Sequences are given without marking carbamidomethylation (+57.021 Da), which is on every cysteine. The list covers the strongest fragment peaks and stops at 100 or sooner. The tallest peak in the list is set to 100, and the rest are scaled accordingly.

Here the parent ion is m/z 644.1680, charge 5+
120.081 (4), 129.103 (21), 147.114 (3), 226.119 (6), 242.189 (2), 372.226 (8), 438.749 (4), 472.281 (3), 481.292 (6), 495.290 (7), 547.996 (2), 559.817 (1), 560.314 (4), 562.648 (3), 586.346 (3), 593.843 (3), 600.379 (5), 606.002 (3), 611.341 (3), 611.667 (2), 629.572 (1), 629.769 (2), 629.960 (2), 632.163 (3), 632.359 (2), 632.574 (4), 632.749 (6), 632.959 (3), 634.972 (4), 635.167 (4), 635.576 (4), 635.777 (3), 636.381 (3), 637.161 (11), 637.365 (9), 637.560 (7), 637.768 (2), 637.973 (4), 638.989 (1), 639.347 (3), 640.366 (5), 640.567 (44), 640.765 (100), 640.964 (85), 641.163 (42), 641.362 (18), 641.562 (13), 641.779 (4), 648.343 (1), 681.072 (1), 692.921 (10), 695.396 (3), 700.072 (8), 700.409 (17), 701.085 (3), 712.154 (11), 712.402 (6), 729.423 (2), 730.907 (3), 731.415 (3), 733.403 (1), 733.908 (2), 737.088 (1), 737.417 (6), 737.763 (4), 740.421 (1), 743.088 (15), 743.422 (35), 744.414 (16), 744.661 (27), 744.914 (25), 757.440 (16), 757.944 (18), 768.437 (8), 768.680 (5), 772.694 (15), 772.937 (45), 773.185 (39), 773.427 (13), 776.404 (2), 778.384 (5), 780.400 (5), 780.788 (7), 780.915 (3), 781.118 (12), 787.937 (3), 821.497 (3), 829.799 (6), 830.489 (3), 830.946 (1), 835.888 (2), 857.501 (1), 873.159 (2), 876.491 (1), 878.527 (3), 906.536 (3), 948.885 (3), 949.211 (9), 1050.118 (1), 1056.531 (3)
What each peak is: 120.081 immonium F; 129.103 y1-H2O; 147.114 y1; 242.189 b2; 372.226 y3; 438.749 b7++; 472.281 b4; 495.290 b8++; 547.996 y13+++; 559.817 b9++; 560.314 b9++ 13C; 600.379 b5; 611.341 b16+++; 636.381 y10++; 640.366 p-H2O^5; 640.567 p-NH3^5; 640.765 p-NH3^5 13C; 640.964 p-NH3^5 13C2; 641.163 p-NH3^5 13C3; 648.343 y5; 681.072 y17+++; 692.921 y11++; 695.396 b12++; 700.072 y18+++; 700.409 y18+++ 13C; 712.402 b6-NH3; 729.423 b6; 730.907 b13++; 731.415 b13++ 13C; 743.088 y19+++; 743.422 y19+++ 13C; 757.440 y12++; 757.944 y12++ 13C; 776.404 y6; 780.788 y20+++; 781.118 y20+++ 13C; 787.937 b14++; 821.497 y13++; 829.799 y21+++; 876.491 b7; 878.527 y14++; 948.885 b24+++; 949.211 b24+++ 13C
Match: KLTEKEFIEGTLANKEILRLIQFEPQK isolated at M+1
Estimated probability: 90%
Not ruled out: n/a
PTMs: none; Formula: C147H243N37O43; Intensity explained: 58%; Protein match: Recoverin (RCVRN, P35243); Protein's organism: Homo sapiens; Measured neutral mass: 3215.804 Da (M+1 peak); Residues the ladder does not order: K1-L2, T3-E4, T11-L12, L18-I21, F23-E24, P25-Q26

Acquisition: Derived from Homo sapiens. MS2 fragmentation method: HCD.